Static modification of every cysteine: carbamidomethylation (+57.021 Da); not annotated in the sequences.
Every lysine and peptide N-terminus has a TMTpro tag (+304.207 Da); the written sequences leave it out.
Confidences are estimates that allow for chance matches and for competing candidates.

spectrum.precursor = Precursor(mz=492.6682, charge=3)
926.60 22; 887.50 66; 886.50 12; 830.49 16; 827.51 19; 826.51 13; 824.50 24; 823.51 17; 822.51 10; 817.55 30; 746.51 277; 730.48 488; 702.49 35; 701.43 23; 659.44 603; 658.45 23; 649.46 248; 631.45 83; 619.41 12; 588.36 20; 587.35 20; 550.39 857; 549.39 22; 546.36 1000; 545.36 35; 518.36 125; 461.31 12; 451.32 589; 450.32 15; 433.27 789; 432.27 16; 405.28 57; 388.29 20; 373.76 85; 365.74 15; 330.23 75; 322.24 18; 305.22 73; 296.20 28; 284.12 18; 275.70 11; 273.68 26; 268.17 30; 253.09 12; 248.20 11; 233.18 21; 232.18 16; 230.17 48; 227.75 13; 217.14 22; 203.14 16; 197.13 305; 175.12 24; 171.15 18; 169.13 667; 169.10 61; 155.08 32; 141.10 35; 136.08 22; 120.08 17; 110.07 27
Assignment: QILAPVVK
Assignment confidence: likely
Other candidates: QLLAPVVK - long shot
Identified fragments (top candidate):
141.10: int AP-28
169.10: int AP
169.13: int PV-28
197.13: int PV
268.17: int APV
275.70: y2^2
296.20: int PVV
305.22: intact tag
373.76: y4^2
405.28: a1
433.27: b1
451.32: y1
518.36: a2
546.36: b2
550.39: y2
631.45: a3
649.46: y3
659.44: b3
702.49: a4
730.48: b4
746.51: y4
817.55: y5
926.60: b6

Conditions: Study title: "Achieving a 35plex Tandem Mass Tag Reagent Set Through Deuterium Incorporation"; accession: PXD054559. The origin of the sample is Homo sapiens. Digestion enzyme: trypsin. Fragmentation method: HCD.